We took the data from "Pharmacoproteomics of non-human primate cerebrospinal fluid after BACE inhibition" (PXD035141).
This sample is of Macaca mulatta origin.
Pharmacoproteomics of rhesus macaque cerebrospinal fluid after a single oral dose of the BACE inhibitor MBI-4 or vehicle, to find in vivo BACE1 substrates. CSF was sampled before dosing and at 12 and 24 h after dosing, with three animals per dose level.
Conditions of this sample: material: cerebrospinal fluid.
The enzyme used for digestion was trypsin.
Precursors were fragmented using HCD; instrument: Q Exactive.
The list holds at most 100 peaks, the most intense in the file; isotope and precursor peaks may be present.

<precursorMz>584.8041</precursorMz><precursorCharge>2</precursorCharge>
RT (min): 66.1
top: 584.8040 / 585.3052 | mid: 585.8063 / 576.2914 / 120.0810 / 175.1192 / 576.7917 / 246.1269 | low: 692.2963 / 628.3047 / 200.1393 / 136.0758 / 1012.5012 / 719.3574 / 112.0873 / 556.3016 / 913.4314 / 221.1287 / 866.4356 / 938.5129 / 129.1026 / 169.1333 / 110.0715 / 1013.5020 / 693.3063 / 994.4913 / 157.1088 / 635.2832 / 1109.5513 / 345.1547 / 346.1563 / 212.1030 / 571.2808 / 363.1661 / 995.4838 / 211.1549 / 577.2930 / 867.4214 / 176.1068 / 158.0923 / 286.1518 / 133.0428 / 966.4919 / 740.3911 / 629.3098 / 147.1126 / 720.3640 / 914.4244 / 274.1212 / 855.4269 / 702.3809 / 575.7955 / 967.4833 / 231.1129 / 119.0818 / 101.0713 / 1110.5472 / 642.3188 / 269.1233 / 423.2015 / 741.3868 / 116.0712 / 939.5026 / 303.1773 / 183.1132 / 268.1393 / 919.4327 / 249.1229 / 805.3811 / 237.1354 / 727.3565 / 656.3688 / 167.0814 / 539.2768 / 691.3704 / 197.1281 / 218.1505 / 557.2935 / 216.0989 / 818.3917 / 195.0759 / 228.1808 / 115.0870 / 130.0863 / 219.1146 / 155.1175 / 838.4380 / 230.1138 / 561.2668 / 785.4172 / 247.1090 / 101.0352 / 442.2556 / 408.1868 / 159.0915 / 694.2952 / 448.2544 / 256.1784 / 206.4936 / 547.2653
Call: RVWNYFQR (99%)
Modifications: none | Precursor mass error: -0.1 ppm | Matched intensity: 76% | Backbone bonds with an ion: 7 of 7 | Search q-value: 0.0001 | Protein: Autotaxin (ENPP2, F6YGP1) | Position in protein: 882-889 | Protein's organism: Macaca mulatta | Observed mass: 1167.594 Da
Peak assignments: 101.0713 is Q immonium, 112.0873 is R-NH3 immonium, 120.0810 is F immonium, 136.0758 is Y immonium, 157.1088 is y1-H2O, 158.0923 is y1-NH3, 159.0915 is W immonium, 175.1192 is y1, 228.1808 is a2, 256.1784 is b2, 286.1518 is y2-NH3, 303.1773 is y2, 442.2556 is b3, 539.2768 is b4-NH3, 556.3016 is b4, 575.7955 is precursor-H2O++, 576.2914 is precursor-NH3++, 576.7917 is precursor-NH3++ M+1, 577.2930 is precursor-NH3++ M+2, 584.8040 is precursor++, 585.3052 is precursor++ M+1, 585.8063 is precursor++ M+2, 691.3704 is a5, 719.3574 is b5, 720.3640 is b5 M+1, 727.3565 is y5, 838.4380 is a6, 866.4356 is b6, 913.4314 is y6, 966.4919 is a7, 994.4913 is b7, 1012.5012 is y7, 1013.5020 is y7 M+1